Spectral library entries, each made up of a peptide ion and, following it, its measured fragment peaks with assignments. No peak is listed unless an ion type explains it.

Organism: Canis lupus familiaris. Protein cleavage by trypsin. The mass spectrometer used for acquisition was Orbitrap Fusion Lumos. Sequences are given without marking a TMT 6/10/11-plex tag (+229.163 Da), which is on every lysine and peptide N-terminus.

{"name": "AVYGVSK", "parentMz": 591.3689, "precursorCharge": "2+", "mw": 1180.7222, "data": [[136.076, 9, "imm(Y)"], [230.170, 100, "whole tag"], [273.213, 17, "a1"], [301.207, 54, "b1"], [376.277, 31, "y1"], [400.276, 25, "b2"], [463.308, 16, "y2"], [562.376, 9, "y3"], [563.339, 11, "b3"], [619.400, 24, "y4"], [620.364, 16, "b4"], [719.431, 21, "b5"], [782.465, 46, "y5"], [881.534, 14, "y6"]]}
Estimated confidence: 99%

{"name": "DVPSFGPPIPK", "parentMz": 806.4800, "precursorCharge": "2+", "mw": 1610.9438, "data": [[120.081, 5, "imm(F)"], [230.170, 43, "whole tag"], [308.197, 6, "int(PPI)"], [345.197, 64, "b1"], [376.276, 16, "y1"], [390.763, 6, "y5^2+"], [416.271, 21, "a2"], [444.266, 34, "b2"], [473.329, 100, "y2"], [541.319, 6, "b3"], [628.350, 9, "b4"], [747.425, 9, "a5"], [757.407, 5, "b5-H2O"], [775.420, 6, "b5"], [780.519, 16, "y5"], [832.442, 27, "b6"], [837.541, 10, "y6"], [929.501, 4, "b7"], [1111.642, 7, "a9"], [1139.625, 12, "b9"], [1168.692, 14, "y9"]]}
Estimated confidence: 99%

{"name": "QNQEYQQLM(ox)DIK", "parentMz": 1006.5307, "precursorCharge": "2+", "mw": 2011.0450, "data": [[230.170, 46, "whole tag"], [243.108, 3, "int(NQ)"], [330.234, 11, "a1"], [358.229, 25, "b1"], [372.153, 3, "int(NQE)"], [376.276, 36, "y1"], [472.272, 14, "b2"], [489.360, 58, "y2"], [572.336, 9, "a3"], [600.332, 17, "b3"], [604.388, 13, "y3"], [687.425, 20, "y4-CH4SO"], [701.380, 14, "a4"], [712.346, 2, "b4-NH3"], [729.374, 37, "b4"], [751.424, 3, "y4"], [800.509, 8, "y5-CH4SO"], [864.445, 11, "a5"], [892.437, 20, "b5"], [928.568, 6, "y6-CH4SO"], [974.532, 100, "p-CH4SO^2+"], [992.501, 7, "a6"], [997.533, 2, "p-H2O^2+"], [1003.466, 3, "b6-NH3"], [1020.496, 25, "b6"], [1056.626, 8, "y7-CH4SO"], [1120.559, 8, "a7"], [1131.527, 6, "b7-NH3"], [1148.555, 33, "b7"], [1219.687, 9, "y8-CH4SO"], [1233.644, 7, "a8"], [1261.641, 14, "b8"], [1344.670, 3, "b9-CH4SO"], [1348.733, 5, "y9-CH4SO"], [1459.710, 22, "b10-CH4SO"], [1476.791, 3, "y10-CH4SO"], [1523.706, 4, "b10"], [1572.786, 5, "b11-CH4SO"], [1590.827, 7, "y11-CH4SO"]]}
Estimated confidence: 99%